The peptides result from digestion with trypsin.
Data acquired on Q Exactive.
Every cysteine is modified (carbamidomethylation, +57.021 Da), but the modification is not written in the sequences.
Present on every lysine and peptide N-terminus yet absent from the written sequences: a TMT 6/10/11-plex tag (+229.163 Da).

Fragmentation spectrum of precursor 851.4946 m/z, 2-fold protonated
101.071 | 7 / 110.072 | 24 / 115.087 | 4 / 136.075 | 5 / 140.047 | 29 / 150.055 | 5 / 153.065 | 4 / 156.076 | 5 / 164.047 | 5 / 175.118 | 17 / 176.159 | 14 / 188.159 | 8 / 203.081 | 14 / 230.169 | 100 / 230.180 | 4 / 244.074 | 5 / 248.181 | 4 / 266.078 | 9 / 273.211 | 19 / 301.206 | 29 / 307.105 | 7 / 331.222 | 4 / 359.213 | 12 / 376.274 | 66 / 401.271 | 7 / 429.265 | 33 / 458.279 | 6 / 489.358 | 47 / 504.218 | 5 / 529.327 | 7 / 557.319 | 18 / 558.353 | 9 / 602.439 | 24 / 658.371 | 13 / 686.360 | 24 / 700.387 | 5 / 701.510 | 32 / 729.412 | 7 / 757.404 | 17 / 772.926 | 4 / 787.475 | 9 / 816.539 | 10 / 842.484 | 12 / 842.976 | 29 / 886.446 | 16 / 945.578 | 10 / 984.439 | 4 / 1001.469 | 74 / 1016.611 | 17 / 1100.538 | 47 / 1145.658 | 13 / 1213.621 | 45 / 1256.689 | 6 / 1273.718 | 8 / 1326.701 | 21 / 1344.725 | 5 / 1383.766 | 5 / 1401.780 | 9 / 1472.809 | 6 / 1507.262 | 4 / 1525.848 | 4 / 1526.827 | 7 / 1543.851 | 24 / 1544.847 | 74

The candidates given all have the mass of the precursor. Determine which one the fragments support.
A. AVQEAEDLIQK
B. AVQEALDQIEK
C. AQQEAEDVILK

Chosen: C (AQQEAEDVILK).

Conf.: 99%
What each peak is:
cleaved tag: 230.17
b7: 1001.47
y1: 376.27
b8: 1100.54
y2: 489.36
b9: 1213.62
b2: 429.27
y4: 701.51
b1: 301.21
precursor-NH3^2: 842.98
y3: 602.44
b4: 686.36
b10: 1326.70
a1: 273.21
b3: 557.32
b5: 757.40
y7: 1016.61
b6: 886.45
a4: 658.37
y8: 1145.66
precursor-H2O^2: 842.48
y5: 816.54
y6: 945.58
y10: 1401.78
y9: 1273.72
a3: 529.33
imm. Q: 101.07
a2: 401.27
a5: 729.41
y9-NH3: 1256.69
y10-H2O: 1383.77
b7-NH3: 984.44